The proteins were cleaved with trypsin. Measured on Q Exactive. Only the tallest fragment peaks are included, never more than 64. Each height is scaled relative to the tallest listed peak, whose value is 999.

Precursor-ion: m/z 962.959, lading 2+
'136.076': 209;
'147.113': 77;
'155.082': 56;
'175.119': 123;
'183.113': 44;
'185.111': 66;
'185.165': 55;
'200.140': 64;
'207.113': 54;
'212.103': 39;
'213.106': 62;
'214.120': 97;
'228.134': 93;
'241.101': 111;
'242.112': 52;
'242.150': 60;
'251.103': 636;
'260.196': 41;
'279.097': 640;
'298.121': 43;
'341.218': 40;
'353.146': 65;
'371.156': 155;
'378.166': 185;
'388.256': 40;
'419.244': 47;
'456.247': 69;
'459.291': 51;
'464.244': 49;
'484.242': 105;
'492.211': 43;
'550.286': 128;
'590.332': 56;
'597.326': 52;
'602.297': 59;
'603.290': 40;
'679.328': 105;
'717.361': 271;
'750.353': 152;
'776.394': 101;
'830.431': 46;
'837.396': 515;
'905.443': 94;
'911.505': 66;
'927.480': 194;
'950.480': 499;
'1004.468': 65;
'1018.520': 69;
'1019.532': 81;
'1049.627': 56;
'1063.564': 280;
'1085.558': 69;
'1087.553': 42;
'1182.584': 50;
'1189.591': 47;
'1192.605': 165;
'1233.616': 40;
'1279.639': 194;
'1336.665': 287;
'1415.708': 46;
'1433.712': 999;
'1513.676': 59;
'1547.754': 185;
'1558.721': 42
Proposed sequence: DYVNPGSEILSAEMMLR, very high, 99%
PTMs: none; Formula: C82H133N21O28S2; Monoisotopic mass: 1923.9070 Da; Matched intensity: 72%; Backbone bonds with an ion: 14 of 16; Measured neutral mass: 1923.903 Da
Labelled peaks: 136.076: imm(Y); 155.082: int. PG; 175.119: y(1); 212.103: int. NP; 214.120: int. VN; 242.112: int. PGS; 251.103: a(2); 279.097: b(2); 371.156: int. PGSE; 378.166: b(3); 419.244: y(3); 484.242: int. PGSEI; 492.211: b(4); 550.286: y(4); 597.326: int. PGSEIL; 679.328: y(5); 717.361: y(13)^2; 837.396: y(7); 905.443: y(16)^2; 950.480: y(8); 1063.564: y(9); 1192.605: y(10); 1279.639: y(11); 1336.665: y(12); 1415.708: y(13)-H2O; 1433.712: y(13); 1547.754: y(14)